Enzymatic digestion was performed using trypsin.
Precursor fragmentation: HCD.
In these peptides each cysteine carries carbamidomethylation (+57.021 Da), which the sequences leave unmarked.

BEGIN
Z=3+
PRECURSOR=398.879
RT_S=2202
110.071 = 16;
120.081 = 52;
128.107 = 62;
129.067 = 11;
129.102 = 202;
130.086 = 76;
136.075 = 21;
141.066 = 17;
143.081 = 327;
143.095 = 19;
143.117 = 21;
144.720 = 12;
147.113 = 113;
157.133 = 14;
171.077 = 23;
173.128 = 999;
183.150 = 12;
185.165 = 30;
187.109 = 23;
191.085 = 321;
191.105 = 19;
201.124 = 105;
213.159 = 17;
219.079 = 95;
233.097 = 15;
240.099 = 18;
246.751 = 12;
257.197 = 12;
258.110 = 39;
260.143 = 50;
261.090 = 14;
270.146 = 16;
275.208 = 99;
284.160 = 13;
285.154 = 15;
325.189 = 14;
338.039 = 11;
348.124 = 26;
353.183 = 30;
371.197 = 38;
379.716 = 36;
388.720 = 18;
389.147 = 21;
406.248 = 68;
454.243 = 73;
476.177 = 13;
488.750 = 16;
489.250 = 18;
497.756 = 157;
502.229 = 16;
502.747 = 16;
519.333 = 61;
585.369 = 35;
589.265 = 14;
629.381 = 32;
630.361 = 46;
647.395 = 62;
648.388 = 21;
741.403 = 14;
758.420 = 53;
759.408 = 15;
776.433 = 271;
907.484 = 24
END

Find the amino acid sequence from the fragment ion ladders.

Neutral precursor mass: 1193.615 Da, from m/z 398.879 at charge 3+.

With water plus a proton (19.018) as the starting point, the y ladder from the C-terminus reads:
y1 147.113: +128.095 = K
y2 275.208: +128.095 = K
y3 406.248: +131.040 = M
y4 519.333: +113.085 = L/I
y5 647.395: +128.062 = Q
y6 776.433: +129.038 = E
From the last y ion to the intact peptide (MH+): 418.19 = unidentified residues

What the steps support is [gap 418.19]EQLMKK; they leave the rest open. L stands for leucine or isoleucine, which have the same mass.

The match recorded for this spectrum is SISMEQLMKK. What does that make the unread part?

418.19: SISM, 418.189 by calculation
Calculated mass 1193.615 Da; observed 1193.615 Da.

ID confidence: 0.99
Peaks accounted for: 129.10: y1-H2O+, 130.09: y1-NH3+, 147.11: y1+, 173.13: a2+, 191.09: internal SM-CO, 201.12: b2+, 219.08: internal SM, 233.10: internal ME-CO, 240.10: internal EQ-H2O, 257.20: y2-H2O+, 258.11: internal EQ, 260.14: internal MK, 261.09: internal ME, 270.15: b3-H2O+, 275.21: y2+, 348.12: internal SME, 379.72: y6-H2O++, 388.72: y6++, 389.15: internal MEQ, 406.25: y3+, 454.24: y7++, 488.75: y8-H2O++, 489.25: y8-H2O++ isotope, 497.76: y8++, 519.33: y4+, 630.36: y5-NH3+, 647.40: y5+, 758.42: y6-H2O+, 759.41: y6-NH3+, 776.43: y6+